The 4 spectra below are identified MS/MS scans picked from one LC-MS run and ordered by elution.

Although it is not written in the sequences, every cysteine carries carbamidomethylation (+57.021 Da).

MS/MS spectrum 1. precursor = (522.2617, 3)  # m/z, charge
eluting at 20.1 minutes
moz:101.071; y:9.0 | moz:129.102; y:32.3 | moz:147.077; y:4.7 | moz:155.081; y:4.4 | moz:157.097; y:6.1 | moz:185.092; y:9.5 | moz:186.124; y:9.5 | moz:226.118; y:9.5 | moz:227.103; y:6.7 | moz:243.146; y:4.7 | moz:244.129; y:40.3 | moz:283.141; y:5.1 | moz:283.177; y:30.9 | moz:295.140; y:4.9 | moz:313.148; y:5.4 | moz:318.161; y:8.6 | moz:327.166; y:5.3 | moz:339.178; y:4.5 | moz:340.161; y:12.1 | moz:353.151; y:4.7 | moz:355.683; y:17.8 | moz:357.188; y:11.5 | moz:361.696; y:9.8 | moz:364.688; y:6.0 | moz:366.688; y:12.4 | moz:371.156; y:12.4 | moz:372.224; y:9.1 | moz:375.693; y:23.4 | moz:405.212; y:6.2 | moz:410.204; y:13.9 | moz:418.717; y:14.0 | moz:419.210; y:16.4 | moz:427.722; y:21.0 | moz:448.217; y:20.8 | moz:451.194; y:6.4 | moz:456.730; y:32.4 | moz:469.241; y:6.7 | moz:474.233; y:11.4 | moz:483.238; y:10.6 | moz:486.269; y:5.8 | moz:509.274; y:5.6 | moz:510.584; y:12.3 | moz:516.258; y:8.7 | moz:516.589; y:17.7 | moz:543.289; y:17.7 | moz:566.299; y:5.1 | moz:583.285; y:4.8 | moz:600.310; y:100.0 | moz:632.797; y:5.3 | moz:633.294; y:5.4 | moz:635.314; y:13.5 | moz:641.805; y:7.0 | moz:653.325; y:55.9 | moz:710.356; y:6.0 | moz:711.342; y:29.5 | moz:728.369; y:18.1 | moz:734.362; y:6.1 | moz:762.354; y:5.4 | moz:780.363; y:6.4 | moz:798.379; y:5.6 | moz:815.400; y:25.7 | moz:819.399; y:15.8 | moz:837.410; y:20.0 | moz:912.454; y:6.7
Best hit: PGKPEGSPSQGGNKPQ [0.99]
Calculated mass: 1563.7641 Da | Order not shown by the fragments: P4-E5
Ion assignments:
101.07: imm(Q)
147.08: y1
155.08: b2
157.10: int SP-CO
185.09: int SP
186.12: int GK
226.12: y2-H2O
227.10: y2-NH3
243.15: int NK
244.13: y2
283.18: b3
318.16: b7-H2O^2
327.17: b7^2
357.19: int GGNK
364.69: y7^2
366.69: b8-H2O^2
371.16: int PEGS
372.22: y3
375.69: b8^2
410.20: b9-H2O^2
419.21: b9^2
448.22: y9-NH3^2
456.73: y9^2
469.24: y4-NH3
474.23: b10-H2O^2
483.24: b10^2
486.27: y4
509.27: b5
516.26: precursor-H2O^3
516.59: precursor-NH3^3
543.29: y5
566.30: b6
583.29: y6-NH3
600.31: y6
632.80: y13-H2O^2
633.29: y13-NH3^2
635.31: b7-H2O
641.81: y13^2
653.33: b7
711.34: y7-NH3
728.37: y7
734.36: y15^2
798.38: y8-NH3
815.40: y8
819.40: b9-H2O
837.41: b9
912.45: y9

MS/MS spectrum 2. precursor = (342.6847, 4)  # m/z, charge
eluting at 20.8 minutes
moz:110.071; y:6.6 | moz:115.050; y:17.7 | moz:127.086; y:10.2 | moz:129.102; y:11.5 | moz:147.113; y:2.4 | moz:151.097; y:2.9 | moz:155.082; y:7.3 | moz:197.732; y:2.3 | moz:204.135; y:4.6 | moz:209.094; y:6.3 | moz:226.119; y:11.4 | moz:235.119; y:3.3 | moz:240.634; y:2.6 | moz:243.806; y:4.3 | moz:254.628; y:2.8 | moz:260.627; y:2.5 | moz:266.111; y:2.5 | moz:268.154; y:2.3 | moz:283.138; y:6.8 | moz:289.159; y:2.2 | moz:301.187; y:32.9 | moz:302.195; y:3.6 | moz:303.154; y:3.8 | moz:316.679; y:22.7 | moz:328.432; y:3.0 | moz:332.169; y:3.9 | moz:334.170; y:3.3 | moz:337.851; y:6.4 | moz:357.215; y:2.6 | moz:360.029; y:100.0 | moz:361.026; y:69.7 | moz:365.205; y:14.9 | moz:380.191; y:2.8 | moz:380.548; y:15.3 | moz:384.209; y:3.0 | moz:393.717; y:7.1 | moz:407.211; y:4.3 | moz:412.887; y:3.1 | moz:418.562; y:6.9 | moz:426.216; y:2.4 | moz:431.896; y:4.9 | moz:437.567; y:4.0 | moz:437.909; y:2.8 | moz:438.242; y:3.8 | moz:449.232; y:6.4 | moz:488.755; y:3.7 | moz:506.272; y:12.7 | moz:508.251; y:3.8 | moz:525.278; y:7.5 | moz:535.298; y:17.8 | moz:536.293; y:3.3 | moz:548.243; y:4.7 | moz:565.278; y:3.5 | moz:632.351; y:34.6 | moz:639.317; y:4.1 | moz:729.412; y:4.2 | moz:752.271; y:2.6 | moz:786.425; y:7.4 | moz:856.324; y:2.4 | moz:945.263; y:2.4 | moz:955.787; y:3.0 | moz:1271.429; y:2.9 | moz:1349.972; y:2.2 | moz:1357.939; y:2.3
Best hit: GGNKPQGPPPHPGK [0.99]
Calculated mass: 1366.7106 Da | Protein match: Basic salivary proline-rich protein 3 (PRB3, Q04118) | Order not shown by the fragments: P5-Q6
Ion assignments:
110.07: imm(H)
115.05: b2
127.09: int GP-CO
129.10: y1-H2O
147.11: y1
151.10: y3^2
155.08: int GP
204.14: y2
226.12: int PQ
235.12: int PH
243.81: y7^3
268.15: y5^2
283.14: b6-NH3^2
301.19: y3
316.68: y6^2
328.43: y13^4
332.17: int PPH
337.85: y10^3
365.21: y7^2
380.19: int PQGP
380.55: y11^3
393.72: y8^2
418.56: y12^3
437.57: y13^3
438.24: y4
449.23: y9-NH3^2
506.27: y10^2
535.30: y5
565.28: b6-NH3
632.35: y6
639.32: b7
786.43: y8

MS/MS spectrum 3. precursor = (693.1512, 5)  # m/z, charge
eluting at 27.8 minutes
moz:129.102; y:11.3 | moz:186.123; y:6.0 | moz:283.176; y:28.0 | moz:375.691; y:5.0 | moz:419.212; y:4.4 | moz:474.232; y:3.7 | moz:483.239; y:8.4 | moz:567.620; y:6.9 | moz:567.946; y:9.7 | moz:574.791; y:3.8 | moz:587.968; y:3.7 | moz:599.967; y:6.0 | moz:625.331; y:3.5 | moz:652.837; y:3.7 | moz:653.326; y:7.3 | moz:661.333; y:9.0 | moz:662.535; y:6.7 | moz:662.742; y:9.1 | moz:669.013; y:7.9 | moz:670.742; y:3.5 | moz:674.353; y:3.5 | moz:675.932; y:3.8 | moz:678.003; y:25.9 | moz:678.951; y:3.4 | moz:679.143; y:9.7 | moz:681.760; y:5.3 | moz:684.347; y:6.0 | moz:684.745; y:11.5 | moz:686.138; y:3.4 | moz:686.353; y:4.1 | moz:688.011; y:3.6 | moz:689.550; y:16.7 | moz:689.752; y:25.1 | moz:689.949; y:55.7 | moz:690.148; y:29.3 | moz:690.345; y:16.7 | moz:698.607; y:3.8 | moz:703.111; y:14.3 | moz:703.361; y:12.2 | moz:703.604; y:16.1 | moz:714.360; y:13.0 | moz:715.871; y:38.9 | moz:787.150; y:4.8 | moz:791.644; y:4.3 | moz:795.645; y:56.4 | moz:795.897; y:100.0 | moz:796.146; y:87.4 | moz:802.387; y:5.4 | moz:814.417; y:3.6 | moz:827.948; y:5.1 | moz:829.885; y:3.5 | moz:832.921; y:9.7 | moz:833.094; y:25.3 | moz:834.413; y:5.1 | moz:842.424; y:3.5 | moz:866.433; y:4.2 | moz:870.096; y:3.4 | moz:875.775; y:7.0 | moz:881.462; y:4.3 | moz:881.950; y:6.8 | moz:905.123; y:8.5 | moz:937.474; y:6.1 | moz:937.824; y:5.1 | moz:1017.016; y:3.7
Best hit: PGKPEGSPSQGGNKPQGPPPHPGKPQGPPPQEGNK [0.90]
Calculated mass: 3460.7236 Da | Order not shown by the fragments: P1-K3, P4-S7, G11-K14, P15-G17, P20-H21, P22-K24, P25-G27, P28-K35
Ion assignments:
129.10: y1-H2O
283.18: b3
375.69: b8^2
419.21: b9^2
474.23: b10-H2O^2
483.24: b10^2
567.62: b18^3
574.79: y11^2
587.97: y17^3
599.97: b19^3
625.33: a7
653.33: b7
661.33: b14^2
678.00: b21^3
689.55: precursor-H2O^5
689.75: precursor-NH3^5
689.95: precursor-NH3^5+i
690.15: precursor-NH3^5+2i
690.35: precursor-NH3^5+3i
714.36: y21^3
715.87: y14^2
802.39: b17^2
832.92: y16^2
833.09: y25^3
842.42: b18-NH3^2
866.43: y8
875.78: y26^3
881.46: y17^2

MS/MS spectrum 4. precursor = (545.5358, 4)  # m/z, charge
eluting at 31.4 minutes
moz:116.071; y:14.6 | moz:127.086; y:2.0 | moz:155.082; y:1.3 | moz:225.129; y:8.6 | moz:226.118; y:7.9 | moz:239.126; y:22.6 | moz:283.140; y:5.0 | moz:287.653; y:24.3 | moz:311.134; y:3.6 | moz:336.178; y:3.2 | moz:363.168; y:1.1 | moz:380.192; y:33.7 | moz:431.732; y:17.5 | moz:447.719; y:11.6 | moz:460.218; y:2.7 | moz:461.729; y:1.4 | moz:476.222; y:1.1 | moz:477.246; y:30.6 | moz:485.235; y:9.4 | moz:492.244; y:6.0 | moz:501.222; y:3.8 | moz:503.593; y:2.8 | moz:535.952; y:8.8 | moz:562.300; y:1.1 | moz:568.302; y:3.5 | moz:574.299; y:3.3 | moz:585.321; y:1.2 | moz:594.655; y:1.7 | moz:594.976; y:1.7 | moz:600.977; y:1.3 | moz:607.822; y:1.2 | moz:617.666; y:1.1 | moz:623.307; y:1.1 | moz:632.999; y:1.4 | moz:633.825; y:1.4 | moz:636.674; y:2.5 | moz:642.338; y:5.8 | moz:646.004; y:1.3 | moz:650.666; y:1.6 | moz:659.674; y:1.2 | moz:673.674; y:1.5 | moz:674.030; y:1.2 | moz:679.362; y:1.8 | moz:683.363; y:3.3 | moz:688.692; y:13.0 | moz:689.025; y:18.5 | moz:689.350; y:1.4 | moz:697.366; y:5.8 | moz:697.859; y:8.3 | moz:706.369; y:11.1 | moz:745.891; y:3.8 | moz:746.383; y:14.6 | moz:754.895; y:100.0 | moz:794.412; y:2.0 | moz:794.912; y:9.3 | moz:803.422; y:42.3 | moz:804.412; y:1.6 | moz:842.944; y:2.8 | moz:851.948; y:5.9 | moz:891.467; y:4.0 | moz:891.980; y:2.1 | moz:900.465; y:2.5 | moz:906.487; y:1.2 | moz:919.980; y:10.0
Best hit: PQGPPPPPQGGRPHRPPQGQP [0.99]
Calculated mass: 2178.1195 Da | Protein match: Basic salivary proline-rich protein 3 (PRB3, Q04118) | Order not shown by the fragments: P1-Q2, R12-G19
Ion assignments:
116.07: y1
127.09: int GP-CO
155.08: int GP
226.12: b2
283.14: b3
363.17: b4-NH3
380.19: b4
460.22: b5-NH3
477.25: b5
535.95: y15^3
568.30: y16^3
574.30: b6
585.32: y10^2
633.00: y18^3
633.83: y12-NH3^2
642.34: y12^2
646.00: b19^3
688.69: b20^3
689.03: b20^3+i
697.86: y13-NH3^2
706.37: y13^2
746.38: y14-NH3^2
754.90: y14^2
794.91: y15-NH3^2
803.42: y15^2
851.95: y16^2
900.47: y17^2

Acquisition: The biological source of the sample is Homo sapiens. Dissociation method: HCD.